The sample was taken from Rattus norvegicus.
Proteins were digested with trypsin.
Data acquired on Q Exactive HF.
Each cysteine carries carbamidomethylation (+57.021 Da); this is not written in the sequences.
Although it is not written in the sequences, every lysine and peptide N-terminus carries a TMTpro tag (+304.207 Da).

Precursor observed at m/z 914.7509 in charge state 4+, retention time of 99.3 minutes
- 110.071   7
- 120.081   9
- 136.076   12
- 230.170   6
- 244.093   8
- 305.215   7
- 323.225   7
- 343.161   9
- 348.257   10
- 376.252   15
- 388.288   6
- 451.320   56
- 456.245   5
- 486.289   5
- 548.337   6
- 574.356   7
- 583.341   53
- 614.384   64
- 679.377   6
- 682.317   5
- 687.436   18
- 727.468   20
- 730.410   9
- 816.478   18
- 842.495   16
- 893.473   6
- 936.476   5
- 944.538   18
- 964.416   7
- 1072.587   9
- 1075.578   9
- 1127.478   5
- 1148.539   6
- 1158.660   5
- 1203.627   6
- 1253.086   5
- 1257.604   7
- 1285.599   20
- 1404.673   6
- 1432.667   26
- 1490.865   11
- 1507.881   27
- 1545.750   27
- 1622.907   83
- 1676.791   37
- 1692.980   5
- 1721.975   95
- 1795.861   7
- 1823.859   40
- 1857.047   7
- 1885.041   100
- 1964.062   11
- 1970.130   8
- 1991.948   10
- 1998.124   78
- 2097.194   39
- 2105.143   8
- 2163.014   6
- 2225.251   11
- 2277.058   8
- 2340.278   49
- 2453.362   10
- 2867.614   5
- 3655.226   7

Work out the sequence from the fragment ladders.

The precursor at m/z 914.7509, charge 4+, has a neutral mass of 3654.974 Da.

Beginning at water plus a proton (19.018), read the y ions from the C-terminus:
y1 451.320: +432.302 = K(+304.21)
y2 614.384: +163.064 = Y
y3 727.468: +113.084 = L/I
y4 842.495: +115.027 = D
y6 1072.587: +230.092 = maybe E + T, or M + V; order not shown
y7 1203.627: +131.040 = M
From the end of the y ladder to the whole peptide (MH+): 2452.35 = residues not identified by this step

Take a proton (1.007) as the start and read the b series from the N-terminus:
b1 376.252: +375.245 = A with the terminal +304.21
b3 574.356: +198.104 = maybe P + T; order not shown
b4 687.436: +113.080 = L/I
b5 816.478: +129.042 = E
b6 944.538: +128.060 = Q
b7 1075.578: +131.040 = M
b8 1507.881: +432.303 = K(+304.21)
b9 1622.907: +115.026 = D
b10 1721.975: +99.068 = V
b11 1885.041: +163.066 = Y
b12 1998.124: +113.083 = L/I
b13 2097.194: +99.070 = V
b14 2225.251: +128.057 = Q
b15 2340.278: +115.027 = D
b16 2453.362: +113.084 = L/I

Result: A[gap 198.104]LEQMKDVYLVQDLM[gap 230.092]DLYK, incomplete where a mass is shown. L = Leu or Ile.

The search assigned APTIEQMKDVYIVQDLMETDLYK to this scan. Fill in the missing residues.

PT accounts for the 198.104 gap (calc. 198.100).
ET accounts for the 230.092 gap (calc. 230.090).
Total: 3654.971 Da calculated, 3654.974 Da from the precursor.

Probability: 99%
Fragment matches: b11 = 1885.041, b10 = 1721.975, b9 = 1622.907, b12 = 1998.124, y2 = 614.384, y1 = 451.320, b15 = 2340.278, b13 = 2097.194, b8 = 1507.881, y3 = 727.468, b5 = 816.478, b6 = 944.538, b4 = 687.436, y4 = 842.495, b1 = 376.252, immonium Y = 136.076, b14 = 2225.251, b8-NH3 = 1490.865, b16 = 2453.362, a1 = 348.257, internal VQD = 343.161, y6 = 1072.587, b7 = 1075.578, internal QD = 244.093, a12 = 1970.130, b3 = 574.356, a11 = 1857.047, intact tag = 305.215, internal KD = 548.337, internal MKD = 679.377, y7 = 1203.627, internal IVQD = 456.245